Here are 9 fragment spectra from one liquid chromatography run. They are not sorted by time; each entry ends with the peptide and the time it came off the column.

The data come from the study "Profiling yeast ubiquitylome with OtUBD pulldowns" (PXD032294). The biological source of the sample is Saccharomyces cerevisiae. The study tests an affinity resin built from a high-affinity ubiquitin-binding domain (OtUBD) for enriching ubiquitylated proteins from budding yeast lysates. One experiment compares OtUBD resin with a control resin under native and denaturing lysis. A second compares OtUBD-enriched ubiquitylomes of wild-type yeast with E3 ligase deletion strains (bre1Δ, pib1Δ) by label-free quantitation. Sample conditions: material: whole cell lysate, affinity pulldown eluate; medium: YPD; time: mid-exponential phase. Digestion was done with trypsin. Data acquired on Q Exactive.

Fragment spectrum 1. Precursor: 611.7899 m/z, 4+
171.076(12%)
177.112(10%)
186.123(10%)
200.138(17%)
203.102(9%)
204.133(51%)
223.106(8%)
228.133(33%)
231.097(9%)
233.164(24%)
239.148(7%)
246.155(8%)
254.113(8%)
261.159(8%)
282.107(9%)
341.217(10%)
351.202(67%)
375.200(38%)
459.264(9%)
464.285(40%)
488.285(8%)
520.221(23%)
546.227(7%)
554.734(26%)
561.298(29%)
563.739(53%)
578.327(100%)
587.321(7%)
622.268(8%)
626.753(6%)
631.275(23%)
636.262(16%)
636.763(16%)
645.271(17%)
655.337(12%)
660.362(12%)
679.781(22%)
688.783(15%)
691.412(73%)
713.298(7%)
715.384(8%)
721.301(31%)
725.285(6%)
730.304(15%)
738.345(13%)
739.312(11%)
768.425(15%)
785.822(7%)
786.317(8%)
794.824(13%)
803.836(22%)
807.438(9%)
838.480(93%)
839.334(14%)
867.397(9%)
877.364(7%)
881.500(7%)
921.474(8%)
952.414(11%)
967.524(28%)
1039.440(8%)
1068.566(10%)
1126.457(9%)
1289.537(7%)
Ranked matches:
1. KQEQSHEGDSYSTEFINLFGK, probability 99%
Marked peaks:
m/z 186.123: y2-H2O
m/z 200.138: int. IN-CO
m/z 203.102: int. TE-CO
m/z 204.133: y2
m/z 228.133: int. IN
m/z 231.097: int. TE
m/z 233.164: int. FI-CO
m/z 239.148: b2-H2O
m/z 261.159: int. FI
m/z 341.217: int. INL
m/z 351.202: y3
m/z 375.200: int. FIN
m/z 464.285: y4
m/z 488.285: int. FINL
m/z 520.221: b9++
m/z 554.734: b10-H2O++
m/z 561.298: y5-NH3
m/z 563.739: b10++
m/z 578.327: y5
m/z 636.262: b11-H2O++
m/z 636.763: b11-NH3++
m/z 645.271: b11++
m/z 679.781: b12-H2O++
m/z 688.783: b12++
m/z 691.412: y6
m/z 730.304: b13-H2O++
m/z 738.345: b6
m/z 739.312: b13++
m/z 794.824: b14-H2O++
m/z 803.836: b14++
m/z 838.480: y7
m/z 867.397: b7
m/z 877.364: b15++
m/z 967.524: y8
m/z 1039.440: b9
m/z 1068.566: y9
m/z 1289.537: b11
Elution time: 130.0 minutes

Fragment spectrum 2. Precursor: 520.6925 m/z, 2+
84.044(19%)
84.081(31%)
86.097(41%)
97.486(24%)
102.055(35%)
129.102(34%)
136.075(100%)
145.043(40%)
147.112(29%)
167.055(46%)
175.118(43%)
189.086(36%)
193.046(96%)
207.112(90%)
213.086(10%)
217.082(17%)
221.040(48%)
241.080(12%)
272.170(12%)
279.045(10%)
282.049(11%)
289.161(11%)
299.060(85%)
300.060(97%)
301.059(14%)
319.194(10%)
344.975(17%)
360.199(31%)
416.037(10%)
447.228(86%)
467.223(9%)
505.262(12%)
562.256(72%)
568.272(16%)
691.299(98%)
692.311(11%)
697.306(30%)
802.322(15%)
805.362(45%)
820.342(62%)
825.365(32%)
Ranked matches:
1. AC[Methylthio]EEDSANR, probability 99%
Marked peaks:
m/z 84.044: Imm-E-H2O
m/z 102.055: Imm-E
m/z 175.118: y1
m/z 193.046: a2
m/z 221.040: b2
m/z 289.161: y2
m/z 360.199: y3
m/z 447.228: y4
m/z 562.256: y5
m/z 691.299: y6
m/z 802.322: y7-H2O
m/z 820.342: y7
Elution time: 25.6 minutes

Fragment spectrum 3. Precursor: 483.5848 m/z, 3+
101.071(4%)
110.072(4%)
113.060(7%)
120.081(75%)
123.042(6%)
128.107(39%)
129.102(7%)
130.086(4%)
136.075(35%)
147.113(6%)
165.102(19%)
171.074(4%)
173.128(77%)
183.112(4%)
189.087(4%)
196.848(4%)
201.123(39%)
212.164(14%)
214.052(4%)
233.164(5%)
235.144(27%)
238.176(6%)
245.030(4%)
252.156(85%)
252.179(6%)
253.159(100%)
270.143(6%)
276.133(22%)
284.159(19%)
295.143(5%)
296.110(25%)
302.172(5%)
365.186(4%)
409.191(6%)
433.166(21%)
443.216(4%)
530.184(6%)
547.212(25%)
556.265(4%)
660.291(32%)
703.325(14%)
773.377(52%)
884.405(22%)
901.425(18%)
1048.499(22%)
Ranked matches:
1. VTSLFQLLNHC[Methylthio]K, probability 99%
Marked peaks:
m/z 101.071: Imm-Q
m/z 110.072: Imm-H
m/z 120.081: Imm-F
m/z 129.102: y1-H2O
m/z 130.086: y1-NH3
m/z 147.113: y1
m/z 171.074: int. TS-H2O
m/z 173.128: a2
m/z 183.112: b2-H2O
m/z 189.087: int. TS
m/z 201.123: b2
m/z 270.143: b3-H2O
m/z 276.133: int. FQ
m/z 284.159: int. TSL-H2O
m/z 296.110: y2
m/z 302.172: int. TSL
m/z 433.166: y3
m/z 530.184: y4-NH3
m/z 547.212: y4
m/z 660.291: y5
m/z 773.377: y6
m/z 884.405: y7-NH3
m/z 901.425: y7
m/z 1048.499: y8
Elution time: 153.7 minutes

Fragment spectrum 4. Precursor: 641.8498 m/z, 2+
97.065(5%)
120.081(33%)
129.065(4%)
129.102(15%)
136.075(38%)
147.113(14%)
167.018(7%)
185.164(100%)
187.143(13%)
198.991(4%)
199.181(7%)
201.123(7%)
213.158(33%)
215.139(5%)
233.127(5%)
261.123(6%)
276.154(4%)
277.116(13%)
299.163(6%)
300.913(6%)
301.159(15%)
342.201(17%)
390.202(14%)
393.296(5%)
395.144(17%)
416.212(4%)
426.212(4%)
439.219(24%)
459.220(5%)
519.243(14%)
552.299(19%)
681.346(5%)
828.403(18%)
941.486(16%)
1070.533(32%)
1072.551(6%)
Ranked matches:
1. LVELFEIYEK, probability 99%
Marked peaks:
m/z 120.081: Imm-F
m/z 129.102: y1-H2O
m/z 136.075: Imm-Y
m/z 147.113: y1
m/z 185.164: a2
m/z 213.158: b2
m/z 276.154: y2
m/z 277.116: int. FE
m/z 342.201: b3
m/z 390.202: int. ELF
m/z 439.219: y3
m/z 519.243: int. ELFE
m/z 552.299: y4
m/z 681.346: y5
m/z 828.403: y6
m/z 941.486: y7
m/z 1070.533: y8
Elution time: 141.4 minutes

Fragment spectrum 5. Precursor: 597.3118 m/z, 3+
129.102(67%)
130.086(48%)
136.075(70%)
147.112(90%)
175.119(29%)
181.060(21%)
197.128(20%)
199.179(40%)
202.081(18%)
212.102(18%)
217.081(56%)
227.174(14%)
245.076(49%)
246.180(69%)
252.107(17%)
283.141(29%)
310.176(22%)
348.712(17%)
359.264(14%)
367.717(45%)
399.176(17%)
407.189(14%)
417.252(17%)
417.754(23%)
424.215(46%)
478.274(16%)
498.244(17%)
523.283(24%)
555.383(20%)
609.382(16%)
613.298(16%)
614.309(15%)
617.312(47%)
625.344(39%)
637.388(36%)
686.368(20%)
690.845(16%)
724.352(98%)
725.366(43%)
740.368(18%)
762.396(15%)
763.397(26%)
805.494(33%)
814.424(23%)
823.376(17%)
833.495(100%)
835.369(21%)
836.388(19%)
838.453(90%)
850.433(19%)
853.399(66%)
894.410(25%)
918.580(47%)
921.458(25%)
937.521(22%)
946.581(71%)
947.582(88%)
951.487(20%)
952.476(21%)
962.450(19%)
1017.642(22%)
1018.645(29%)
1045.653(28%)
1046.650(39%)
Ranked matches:
1. LINHFVNVESNVNYK, probability 99%
Marked peaks:
m/z 129.102: y1-H2O
m/z 130.086: y1-NH3
m/z 136.075: Imm-Y
m/z 147.112: y1
m/z 199.179: a2
m/z 227.174: b2
m/z 310.176: y2
m/z 399.176: int. NHF
m/z 407.189: y3-NH3
m/z 424.215: y3
m/z 478.274: b4
m/z 498.244: int. NHFV
m/z 523.283: y4
m/z 625.344: b5
m/z 724.352: y6
m/z 725.366: y12++
m/z 836.388: y7-NH3
m/z 838.453: b7
m/z 853.399: y7
m/z 937.521: b8
m/z 952.476: y8
Elution time: 91.5 minutes

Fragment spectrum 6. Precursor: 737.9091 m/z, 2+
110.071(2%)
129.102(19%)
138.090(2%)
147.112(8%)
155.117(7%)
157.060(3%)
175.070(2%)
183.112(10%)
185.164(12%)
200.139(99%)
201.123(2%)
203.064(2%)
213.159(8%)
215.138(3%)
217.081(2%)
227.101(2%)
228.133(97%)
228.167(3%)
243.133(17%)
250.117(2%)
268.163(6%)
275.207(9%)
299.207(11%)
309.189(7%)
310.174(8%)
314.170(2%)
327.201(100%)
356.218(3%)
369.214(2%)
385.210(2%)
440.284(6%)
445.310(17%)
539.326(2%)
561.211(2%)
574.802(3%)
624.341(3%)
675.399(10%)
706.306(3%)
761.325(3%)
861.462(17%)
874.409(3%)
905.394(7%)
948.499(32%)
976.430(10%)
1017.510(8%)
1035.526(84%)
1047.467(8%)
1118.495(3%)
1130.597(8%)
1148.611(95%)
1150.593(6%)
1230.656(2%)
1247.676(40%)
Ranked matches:
1. NLVLSSGETEGIKK, probability 99%
Marked peaks:
m/z 129.102: y1-H2O
m/z 147.112: y1
m/z 157.060: int. SS-H2O
m/z 175.070: int. SS
m/z 183.112: int. LS-H2O
m/z 185.164: int. LV-CO
m/z 200.139: a2
m/z 201.123: int. LS
m/z 213.159: int. LV
m/z 228.133: b2
m/z 275.207: y2
m/z 299.207: a3
m/z 309.189: b3-H2O
m/z 310.174: b3-NH3
m/z 327.201: b3
m/z 440.284: b4
m/z 445.310: y4
m/z 574.802: y11++
m/z 624.341: y12++
m/z 675.399: y6
m/z 861.462: y8
m/z 948.499: y9
m/z 1017.510: y10-H2O
m/z 1035.526: y10
m/z 1130.597: y11-H2O
m/z 1148.611: y11
m/z 1230.656: y12-NH3
m/z 1247.676: y12
Elution time: 66.8 minutes

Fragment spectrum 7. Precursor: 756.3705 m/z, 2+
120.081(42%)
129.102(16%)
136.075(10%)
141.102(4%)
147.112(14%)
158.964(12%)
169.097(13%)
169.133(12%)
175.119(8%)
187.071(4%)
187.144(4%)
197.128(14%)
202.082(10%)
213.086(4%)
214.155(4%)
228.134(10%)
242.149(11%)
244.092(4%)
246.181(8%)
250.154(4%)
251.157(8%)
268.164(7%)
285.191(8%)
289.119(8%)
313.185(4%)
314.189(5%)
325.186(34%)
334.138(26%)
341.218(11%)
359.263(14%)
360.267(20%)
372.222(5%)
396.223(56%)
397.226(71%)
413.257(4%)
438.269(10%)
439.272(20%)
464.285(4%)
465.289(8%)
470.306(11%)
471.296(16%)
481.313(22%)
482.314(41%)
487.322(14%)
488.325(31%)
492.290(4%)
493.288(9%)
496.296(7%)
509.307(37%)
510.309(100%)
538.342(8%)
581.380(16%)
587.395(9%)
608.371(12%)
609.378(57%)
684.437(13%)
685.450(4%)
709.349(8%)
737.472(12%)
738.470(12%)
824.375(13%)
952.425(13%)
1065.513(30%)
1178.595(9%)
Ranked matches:
1. DAFILQDEELYR, probability 99%
Marked peaks:
m/z 120.081: Imm-F
m/z 136.075: Imm-Y
m/z 175.119: y1
m/z 187.071: b2
m/z 334.138: b3
m/z 709.349: y5
m/z 824.375: y6
m/z 952.425: y7
m/z 1065.513: y8
m/z 1178.595: y9
Elution time: 127.3 minutes

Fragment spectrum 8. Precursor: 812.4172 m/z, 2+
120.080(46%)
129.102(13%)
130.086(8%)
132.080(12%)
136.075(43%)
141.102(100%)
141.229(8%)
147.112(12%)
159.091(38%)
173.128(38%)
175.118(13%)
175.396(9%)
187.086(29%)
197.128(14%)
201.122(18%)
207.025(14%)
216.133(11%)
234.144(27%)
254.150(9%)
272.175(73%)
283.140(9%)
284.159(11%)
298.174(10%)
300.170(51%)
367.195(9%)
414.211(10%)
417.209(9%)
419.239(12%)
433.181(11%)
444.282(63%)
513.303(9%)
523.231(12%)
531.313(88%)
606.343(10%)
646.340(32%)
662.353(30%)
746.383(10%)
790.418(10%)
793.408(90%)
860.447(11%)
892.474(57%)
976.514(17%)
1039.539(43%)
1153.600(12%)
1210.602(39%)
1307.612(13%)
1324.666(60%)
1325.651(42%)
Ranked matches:
1. LWNGNFVFDSPISK, probability 90%
Marked peaks:
m/z 120.080: Imm-F
m/z 129.102: y1-H2O
m/z 130.086: y1-NH3
m/z 147.112: y1
m/z 159.091: Imm-W
m/z 173.128: int. IS-CO
m/z 201.122: int. IS
m/z 216.133: y2-H2O
m/z 234.144: y2
m/z 272.175: a2
m/z 298.174: int. SPI
m/z 300.170: b2
m/z 414.211: b3
m/z 433.181: int. NGNF
m/z 444.282: y4
m/z 513.303: y5-H2O
m/z 531.313: y5
m/z 646.340: y6
m/z 793.408: y7
m/z 892.474: y8
m/z 1039.539: y9
m/z 1153.600: y10
m/z 1210.602: y11
m/z 1307.612: y12-NH3
m/z 1324.666: y12
Elution time: 144.0 minutes

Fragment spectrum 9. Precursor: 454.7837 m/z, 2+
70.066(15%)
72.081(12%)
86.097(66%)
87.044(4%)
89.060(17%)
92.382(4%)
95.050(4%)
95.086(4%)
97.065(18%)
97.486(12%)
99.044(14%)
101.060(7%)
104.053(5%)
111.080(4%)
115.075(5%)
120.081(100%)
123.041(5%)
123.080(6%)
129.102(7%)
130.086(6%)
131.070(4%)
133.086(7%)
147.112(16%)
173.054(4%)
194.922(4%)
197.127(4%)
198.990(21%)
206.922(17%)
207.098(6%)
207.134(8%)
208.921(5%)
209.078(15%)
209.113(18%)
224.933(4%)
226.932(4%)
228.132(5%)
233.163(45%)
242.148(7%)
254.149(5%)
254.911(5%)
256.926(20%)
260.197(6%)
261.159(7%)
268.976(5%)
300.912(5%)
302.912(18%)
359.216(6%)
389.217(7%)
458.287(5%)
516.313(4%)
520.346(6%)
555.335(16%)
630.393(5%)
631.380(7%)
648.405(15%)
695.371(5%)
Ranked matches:
1. FLQLFLK, probability 90%
Marked peaks:
m/z 86.097: Imm-L/I
m/z 120.081: Imm-F
m/z 129.102: y1-H2O
m/z 130.086: y1-NH3
m/z 147.112: y1
m/z 233.163: a2
m/z 242.148: int. LQ
m/z 260.197: y2
m/z 261.159: b2
m/z 389.217: b3
m/z 520.346: y4
m/z 631.380: y5-NH3
m/z 648.405: y5
Elution time: 138.6 minutes